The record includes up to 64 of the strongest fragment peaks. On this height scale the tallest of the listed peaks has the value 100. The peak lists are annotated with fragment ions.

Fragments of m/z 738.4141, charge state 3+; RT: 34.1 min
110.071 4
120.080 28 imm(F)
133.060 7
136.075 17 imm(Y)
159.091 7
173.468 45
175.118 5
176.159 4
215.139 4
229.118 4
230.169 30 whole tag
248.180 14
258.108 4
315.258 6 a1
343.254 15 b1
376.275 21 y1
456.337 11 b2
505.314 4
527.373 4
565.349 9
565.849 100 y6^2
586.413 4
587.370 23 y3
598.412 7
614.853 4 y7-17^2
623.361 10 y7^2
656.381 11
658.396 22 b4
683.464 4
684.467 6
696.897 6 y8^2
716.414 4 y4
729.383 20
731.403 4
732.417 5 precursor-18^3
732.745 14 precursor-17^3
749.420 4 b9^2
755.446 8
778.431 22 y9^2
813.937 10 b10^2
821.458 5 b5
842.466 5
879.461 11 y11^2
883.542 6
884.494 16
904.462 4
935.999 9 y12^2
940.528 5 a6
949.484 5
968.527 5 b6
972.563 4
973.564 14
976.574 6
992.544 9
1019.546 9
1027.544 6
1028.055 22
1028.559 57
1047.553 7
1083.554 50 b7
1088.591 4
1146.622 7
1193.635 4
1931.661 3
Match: (+229.16)-LISDYFN(+0.98)GK(+229.16)EPNK(+229.16), very strong, 99%
Chemical formula: C93[13C]12H164N19[15N]3O29 | Error: -6.5 ppm | Bond coverage: 9 of 12 | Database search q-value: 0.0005 | From protein: Heat shock protein 70-like protein (CTHT_0007430, G0RYP6) | Protein's organism: Chaetomium thermophilum | Residues whose order the peaks leave open: S3-D4, G8-K9, P11-N12

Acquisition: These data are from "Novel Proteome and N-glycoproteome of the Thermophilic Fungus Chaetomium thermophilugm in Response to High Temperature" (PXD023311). This sample is of Thermochaetoides thermophila origin. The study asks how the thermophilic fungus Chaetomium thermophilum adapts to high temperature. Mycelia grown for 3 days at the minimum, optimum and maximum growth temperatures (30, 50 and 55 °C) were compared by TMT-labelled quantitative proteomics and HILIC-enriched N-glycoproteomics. The digesting enzyme was trypsin. How were the spectra acquired? On Q Exactive Plus, using HCD.